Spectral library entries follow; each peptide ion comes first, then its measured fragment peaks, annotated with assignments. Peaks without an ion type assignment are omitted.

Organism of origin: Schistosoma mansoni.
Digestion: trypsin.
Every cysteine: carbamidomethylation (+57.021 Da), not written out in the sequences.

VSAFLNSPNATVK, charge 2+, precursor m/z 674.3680
120.08 55 immonium F
129.10 10 y1-H2O
130.09 7 y1-NH3
147.11 12 y1
155.08 6 internal AT-H2O
159.08 5 internal SA
159.11 11 a2
169.10 36 b2-H2O
173.09 4 internal AT
187.11 10 b2
191.12 15 internal AF-CO
212.10 5 internal PN
219.11 9 internal AF
228.13 4 internal LN
233.17 14 internal FL-CO
240.13 49 b3-H2O
246.18 5 y2
258.15 17 b3
261.16 6 internal FL
283.14 12 internal PNA
288.13 4 internal SAF-H2O
306.14 25 internal SAF
347.23 9 y3
377.22 14 a4
384.19 5 internal PNAT
405.21 4 b4
418.27 4 y4
419.23 6 internal SAFL
629.36 57 y6
698.38 5 y7-H2O
716.39 48 y7
812.43 6 y8-H2O
813.41 16 y8-NH3
830.44 100 y8
925.51 5 y9-H2O
926.50 5 y9-NH3
943.52 71 y9
1073.57 2 y10-NH3
1090.59 28 y10
1161.62 7 y11
1248.66 5 y12
Reliability: 0.99

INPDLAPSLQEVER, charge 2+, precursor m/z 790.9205
175.12 4 y1
185.09 3 internal PS
200.14 1 a2
211.11 2 b2-NH3
213.09 17 internal PD
228.13 5 b2
229.12 1 internal DL
298.18 3 internal PSL
326.17 19 internal PDL
327.13 1 internal NPD
369.21 4 internal LAPS
397.21 8 internal PDLA
403.23 1 y3
423.19 6 b4-NH3
440.21 2 b4
607.31 2 b6-NH3
660.33 2 y5
860.45 6 y7
939.49 2 y8-H2O
940.48 2 y8-NH3
957.50 100 y8
1028.54 30 y9
1141.62 13 y10
1256.65 7 y11
1353.70 21 y12
Reliability: 0.99

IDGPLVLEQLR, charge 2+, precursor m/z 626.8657
101.07 3 immonium Q
102.06 5 immonium E
127.09 6 internal GP-CO
155.08 13 internal GP
158.09 4 y1-NH3
175.12 14 y1
183.15 8 internal PL-CO
201.12 15 a2
211.14 8 internal PL
215.14 3 internal LE-CO
229.12 9 b2
243.13 2 internal LE
268.17 13 internal GPL
270.11 6 internal DGP
286.14 3 b3
288.20 3 y2
310.21 3 internal PLV
355.20 5 a4
365.18 8 b4-H2O
367.23 3 internal GPLV
371.19 4 internal LEQ
383.19 6 b4
416.26 10 y3
545.30 27 y4
641.36 2 y5-NH3
658.39 100 y5
757.46 71 y6
870.54 29 y7
967.60 8 y8
1024.62 40 y9
1121.63 5 y10-H2O
1139.64 30 y10
Reliability: 0.99

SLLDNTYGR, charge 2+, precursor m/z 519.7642
86.10 55 immonium L/I
87.06 7 immonium N
112.09 2 immonium R-NH3
136.08 3 immonium Y
158.09 3 y1-NH3
173.13 100 a2
175.12 6 y1
183.11 2 b2-H2O
201.12 30 b2
215.11 2 y2-NH3
216.10 2 internal NT
229.12 4 internal LD
230.08 2 internal DN
232.14 3 y2
313.11 3 internal DNT-H2O
331.12 2 internal DNT
343.16 1 internal LDN
378.18 4 y3-NH3
395.20 6 y3
444.21 1 internal LDNT
496.25 7 y4
592.28 2 y5-H2O
593.27 8 y5-NH3
610.29 35 y5
707.31 1 y6-H2O
708.30 5 y6-NH3
725.32 36 y6
820.39 1 y7-H2O
821.38 2 y7-NH3
838.40 35 y7
Reliability: 0.99

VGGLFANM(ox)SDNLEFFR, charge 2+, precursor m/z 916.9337
129.10 36 a2
175.12 49 y1
214.12 51 b3
322.19 16 y2
469.26 39 y3
598.30 27 y4
825.43 61 y6
940.46 19 y7
1027.49 82 y8
1224.56 88 y10-CH4SO
1295.60 100 y11-CH4SO
1442.67 61 y12-CH4SO
Reliability: 0.99